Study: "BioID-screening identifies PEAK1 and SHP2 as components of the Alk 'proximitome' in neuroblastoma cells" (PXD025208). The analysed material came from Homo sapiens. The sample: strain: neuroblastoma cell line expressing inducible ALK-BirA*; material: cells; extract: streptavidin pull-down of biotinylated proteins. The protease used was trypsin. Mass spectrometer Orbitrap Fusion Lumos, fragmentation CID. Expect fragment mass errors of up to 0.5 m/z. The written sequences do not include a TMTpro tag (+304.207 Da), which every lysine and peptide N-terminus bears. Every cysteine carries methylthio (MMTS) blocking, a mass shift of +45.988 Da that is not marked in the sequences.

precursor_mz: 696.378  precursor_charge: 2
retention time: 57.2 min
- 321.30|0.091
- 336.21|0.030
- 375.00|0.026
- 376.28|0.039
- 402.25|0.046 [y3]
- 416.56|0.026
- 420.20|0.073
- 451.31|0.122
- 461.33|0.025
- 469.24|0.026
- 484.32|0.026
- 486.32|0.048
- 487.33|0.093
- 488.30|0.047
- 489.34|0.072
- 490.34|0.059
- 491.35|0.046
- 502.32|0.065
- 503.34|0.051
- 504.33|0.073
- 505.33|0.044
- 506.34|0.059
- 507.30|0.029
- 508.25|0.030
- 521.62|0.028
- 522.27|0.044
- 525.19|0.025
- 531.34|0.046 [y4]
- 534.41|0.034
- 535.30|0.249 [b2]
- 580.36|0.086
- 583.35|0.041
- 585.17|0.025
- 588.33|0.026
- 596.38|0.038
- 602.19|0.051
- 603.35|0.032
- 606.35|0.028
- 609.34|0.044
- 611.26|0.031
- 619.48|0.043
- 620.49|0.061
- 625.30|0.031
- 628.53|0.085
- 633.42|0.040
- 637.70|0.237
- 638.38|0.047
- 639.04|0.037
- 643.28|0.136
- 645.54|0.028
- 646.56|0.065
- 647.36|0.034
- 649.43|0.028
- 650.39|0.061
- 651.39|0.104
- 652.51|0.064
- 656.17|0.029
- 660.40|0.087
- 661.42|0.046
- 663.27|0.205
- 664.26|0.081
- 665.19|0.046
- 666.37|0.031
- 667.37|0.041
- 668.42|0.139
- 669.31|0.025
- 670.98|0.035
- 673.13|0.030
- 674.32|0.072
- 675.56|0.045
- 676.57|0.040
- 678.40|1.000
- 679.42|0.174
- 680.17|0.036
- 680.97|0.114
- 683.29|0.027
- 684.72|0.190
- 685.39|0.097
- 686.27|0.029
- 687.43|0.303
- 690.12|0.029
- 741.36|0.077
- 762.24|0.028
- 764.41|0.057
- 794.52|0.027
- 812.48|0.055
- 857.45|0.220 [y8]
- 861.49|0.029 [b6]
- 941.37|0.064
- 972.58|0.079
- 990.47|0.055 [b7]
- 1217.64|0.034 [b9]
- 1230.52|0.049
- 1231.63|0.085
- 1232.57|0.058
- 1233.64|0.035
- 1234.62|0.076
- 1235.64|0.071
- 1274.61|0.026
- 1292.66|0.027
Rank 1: DDGLGVENLR
Certainty: fairly high
Modifications: only the fixed ones | Elemental formula: C52[13C]7H99N15[15N]2O21 | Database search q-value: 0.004 | Protein: Acetyl-CoA carboxylase 2 (ACACB, O00763) | Position in protein: 1900-1909 | Organism: Homo sapiens | Residues whose order the peaks leave open: D1-D2, G3-V6, N8-L9